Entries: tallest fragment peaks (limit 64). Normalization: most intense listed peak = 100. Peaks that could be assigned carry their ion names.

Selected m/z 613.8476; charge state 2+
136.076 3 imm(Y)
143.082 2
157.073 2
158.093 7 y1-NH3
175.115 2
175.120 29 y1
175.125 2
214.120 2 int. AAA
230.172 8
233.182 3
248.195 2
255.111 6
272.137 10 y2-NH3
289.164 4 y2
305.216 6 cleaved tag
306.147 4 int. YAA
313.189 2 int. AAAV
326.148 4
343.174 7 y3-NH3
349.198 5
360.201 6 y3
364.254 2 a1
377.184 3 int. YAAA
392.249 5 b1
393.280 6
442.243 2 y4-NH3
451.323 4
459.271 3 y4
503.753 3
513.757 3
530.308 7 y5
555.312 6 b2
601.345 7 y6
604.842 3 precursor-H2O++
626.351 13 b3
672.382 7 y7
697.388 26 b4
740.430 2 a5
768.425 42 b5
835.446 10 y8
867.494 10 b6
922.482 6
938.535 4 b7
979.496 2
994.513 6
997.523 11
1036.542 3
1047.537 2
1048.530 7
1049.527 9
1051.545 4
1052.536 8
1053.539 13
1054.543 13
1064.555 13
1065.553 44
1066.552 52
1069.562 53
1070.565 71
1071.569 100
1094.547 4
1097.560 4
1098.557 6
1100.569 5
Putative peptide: (tmtpro)-SYAAAVANR, probability 0.99
PTMs: a TMTpro tag on the N-terminus | Chemical formula: C47[13C]7H88N14[15N]2O16 | Monoisotopic mass: 1225.6740 Da | Mass error: +5.4 ppm | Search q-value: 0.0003 | Protein's organism: Mus musculus | Precursor neutral mass: 1225.681 Da | Order not fixed by the main ion series: none

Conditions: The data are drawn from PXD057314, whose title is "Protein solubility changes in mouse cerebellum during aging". Organism(s): Mus musculus. The study examines how protein solubility in mouse cerebellum changes with age, profiling soluble and insoluble (insolubilome) tissue fractions. Samples were pooled in one 18-plex TMT set, and each run is one basic pH reverse phase fraction of that pooled mix. The sample: run type: fraction series; material: cerebellum; fraction: 64. The digesting enzyme was trypsin. Tandem mass spectra were obtained on Orbitrap Exploris 480 by means of HCD fragmentation.